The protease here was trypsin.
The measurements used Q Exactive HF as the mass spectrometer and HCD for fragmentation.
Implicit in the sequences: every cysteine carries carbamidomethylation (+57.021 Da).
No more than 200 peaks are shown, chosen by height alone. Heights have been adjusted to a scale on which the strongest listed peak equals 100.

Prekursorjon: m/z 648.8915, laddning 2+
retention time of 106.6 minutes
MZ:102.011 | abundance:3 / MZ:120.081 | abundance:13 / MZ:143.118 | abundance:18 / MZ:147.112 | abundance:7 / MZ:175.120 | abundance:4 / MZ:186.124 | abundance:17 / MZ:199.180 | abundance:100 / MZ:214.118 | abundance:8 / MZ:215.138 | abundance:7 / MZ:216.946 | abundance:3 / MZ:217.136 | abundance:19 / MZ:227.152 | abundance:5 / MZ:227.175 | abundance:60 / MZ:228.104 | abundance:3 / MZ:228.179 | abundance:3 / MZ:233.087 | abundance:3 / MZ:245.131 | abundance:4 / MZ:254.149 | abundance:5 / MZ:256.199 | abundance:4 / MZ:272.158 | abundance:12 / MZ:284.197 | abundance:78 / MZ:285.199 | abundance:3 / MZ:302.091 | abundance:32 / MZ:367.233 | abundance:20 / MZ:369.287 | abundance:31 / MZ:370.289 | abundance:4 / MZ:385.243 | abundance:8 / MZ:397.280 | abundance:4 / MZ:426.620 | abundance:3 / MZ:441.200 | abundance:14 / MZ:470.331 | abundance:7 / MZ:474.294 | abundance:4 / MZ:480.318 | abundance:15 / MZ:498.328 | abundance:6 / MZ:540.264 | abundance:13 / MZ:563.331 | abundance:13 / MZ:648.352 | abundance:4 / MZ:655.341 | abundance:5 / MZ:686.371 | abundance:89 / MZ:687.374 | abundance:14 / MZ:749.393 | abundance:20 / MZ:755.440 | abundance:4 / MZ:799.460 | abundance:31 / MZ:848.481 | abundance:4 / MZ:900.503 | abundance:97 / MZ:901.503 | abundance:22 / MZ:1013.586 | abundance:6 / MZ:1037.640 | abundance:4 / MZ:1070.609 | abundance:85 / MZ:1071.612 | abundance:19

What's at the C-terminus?
The residue is lysine (K).

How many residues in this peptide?
A total of 12 residues.

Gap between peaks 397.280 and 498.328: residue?
The observed gap, 101.048, agrees with the residue mass of threonine (T), 101.048.

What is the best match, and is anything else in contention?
{"LLGITLPDDIVK": "99%"}

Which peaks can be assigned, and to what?
147.112	y1
474.294	y4
686.371	y6
799.460	y7
900.503	y8
1013.586	y9
1070.609	y10
227.175	b2
284.197	b3
397.280	b4
498.328	b5
480.318	b5-H2O
199.180	a2
256.199	a3
369.287	a4
470.331	a5
215.138	IT internal
254.149	GIT-H2O internal
272.158	GIT internal
385.243	LGIT internal
441.200	LPDD internal
540.264	PDDIV internal
228.179	b2 isotope
285.199	b3 isotope
370.289	a4 isotope
687.374	y6 isotope
901.503	y8 isotope
1071.612	y10 isotope

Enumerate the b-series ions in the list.
b2, b3, b4 and b5.

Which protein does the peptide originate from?
Peptide ABC transporter substrate-binding protein (BSQ49_00740, A0A3S6QRY7, Liquorilactobacillus hordei), residues 313 to 324.

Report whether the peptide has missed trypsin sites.
No, none.